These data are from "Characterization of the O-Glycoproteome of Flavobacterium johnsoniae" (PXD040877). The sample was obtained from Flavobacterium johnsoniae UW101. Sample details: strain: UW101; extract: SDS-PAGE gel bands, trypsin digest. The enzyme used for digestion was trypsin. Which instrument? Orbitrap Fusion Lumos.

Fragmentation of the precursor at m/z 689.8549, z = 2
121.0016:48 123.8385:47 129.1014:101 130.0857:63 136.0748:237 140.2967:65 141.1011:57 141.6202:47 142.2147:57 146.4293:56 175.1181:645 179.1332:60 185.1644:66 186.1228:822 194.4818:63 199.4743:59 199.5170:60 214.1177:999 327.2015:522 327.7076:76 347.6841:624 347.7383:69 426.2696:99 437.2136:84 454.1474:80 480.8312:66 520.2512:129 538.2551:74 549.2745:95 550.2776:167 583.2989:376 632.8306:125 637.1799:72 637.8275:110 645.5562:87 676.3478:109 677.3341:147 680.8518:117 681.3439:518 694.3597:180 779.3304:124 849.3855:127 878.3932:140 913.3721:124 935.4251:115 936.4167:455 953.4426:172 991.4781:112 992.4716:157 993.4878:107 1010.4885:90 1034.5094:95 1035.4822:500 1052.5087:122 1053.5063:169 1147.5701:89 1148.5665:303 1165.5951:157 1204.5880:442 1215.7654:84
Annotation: 175.1181 [y_1], 437.2136 [y_3], 694.3597 [y_5], 953.4426 [y_8], 1052.5087 [y_9], 1165.5951 [y_10], 583.2989 [y_10^2+], 632.8306 [y_11^2+], 214.1177 [b_2], 327.2015 [b_3], 426.2696 [b_4], 1204.5880 [b_11], 676.3478 [y_5-18], 677.3341 [y_5-17], 849.3855 [y_7-17], 935.4251 [y_8-18], 936.4167 [y_8-17], 1035.4822 [y_9-17], 1148.5665 [y_10-17], 186.1228 [a_2], 680.8518 [p-18^2+], 681.3439 [p-17^2+], 520.2512 [int DTRF]
Best candidate: NVIVSGDTRFDR
Confidence in the match: very strong, 99%
Modifications: none; Formula: C58H95N19O20; Calculated mass: 1377.7001 Da; Precursor error: -3.5 ppm; Matched intensity: 65%; Bond coverage: 7 of 11; Organism: Flavobacterium johnsoniae; Residues the ladder does not order: S5-D7, T8-R9, F10-D11